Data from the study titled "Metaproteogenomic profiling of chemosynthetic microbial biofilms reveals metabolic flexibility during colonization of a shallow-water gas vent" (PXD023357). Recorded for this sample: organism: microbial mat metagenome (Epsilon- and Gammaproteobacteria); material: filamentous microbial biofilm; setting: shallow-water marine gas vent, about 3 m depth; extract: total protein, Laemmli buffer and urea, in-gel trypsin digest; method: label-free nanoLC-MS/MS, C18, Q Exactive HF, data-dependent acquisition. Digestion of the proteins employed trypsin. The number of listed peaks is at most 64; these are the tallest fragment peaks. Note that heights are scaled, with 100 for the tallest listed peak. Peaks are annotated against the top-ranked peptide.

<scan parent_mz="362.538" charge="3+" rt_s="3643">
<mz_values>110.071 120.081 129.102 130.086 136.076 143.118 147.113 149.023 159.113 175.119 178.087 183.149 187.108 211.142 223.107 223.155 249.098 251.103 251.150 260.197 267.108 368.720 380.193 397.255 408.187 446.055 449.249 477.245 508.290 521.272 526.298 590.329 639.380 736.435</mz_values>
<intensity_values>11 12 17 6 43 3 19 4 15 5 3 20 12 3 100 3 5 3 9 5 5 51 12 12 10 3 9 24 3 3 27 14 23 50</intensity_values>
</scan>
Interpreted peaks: 147.11 [y1+], 260.20 [y2+], 397.26 [y3+], 526.30 [y4+], 639.38 [y5+], 736.44 [y6+], 368.72 [y6++], 187.11 [b2+], 129.10 [y1-H2O+], 130.09 [y1-NH3+], 508.29 [y4-H2O+], 159.11 [a2+], 183.15 [internal-PI-CO], 211.14 [internal-PI], 223.11 [internal-SY-CO], 223.16 [internal-HI-CO], 249.10 [internal-EH-H2O], 251.10 [internal-SY], 251.15 [internal-HI], 267.11 [internal-EH], 380.19 [internal-IEH], 477.25 [internal-PIEH], 590.33 [internal-PIEHI], 110.07 [imm(H)], 136.08 [imm(Y)]
Possible peptides:
1. VSYPIEHIK (confidence 99%)
Molecular formula: C51H80N12O14
Calculated monoisotopic mass: 1084.5917 Da
Cleavages seen: 7 of 8
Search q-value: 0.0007
Order not fixed by the main ion series: V1-S2